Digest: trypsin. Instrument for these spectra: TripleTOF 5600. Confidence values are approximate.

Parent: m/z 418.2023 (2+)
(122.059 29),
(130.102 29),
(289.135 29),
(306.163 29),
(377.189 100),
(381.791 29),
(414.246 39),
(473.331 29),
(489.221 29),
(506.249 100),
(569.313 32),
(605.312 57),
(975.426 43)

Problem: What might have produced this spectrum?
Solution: ETVEAMR (very high)

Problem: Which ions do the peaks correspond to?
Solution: y2-NH3 (289.135); y2 (306.163); y3 (377.189); y4-NH3 (489.221); y4 (506.249); y5 (605.312)

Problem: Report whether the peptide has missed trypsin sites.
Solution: No missed sites.

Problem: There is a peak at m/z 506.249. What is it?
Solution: m/z 506.249 is labelled y4, which refers to the last 4 residues (EAMR), charge 1+.

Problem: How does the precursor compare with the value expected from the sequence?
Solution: Using the theoretical m/z of 418.2026, one obtains an error of -0.6 ppm.

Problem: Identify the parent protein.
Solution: Dihydropteroate synthase (folP, P0AC13, Escherichia coli), residues 261 to 267.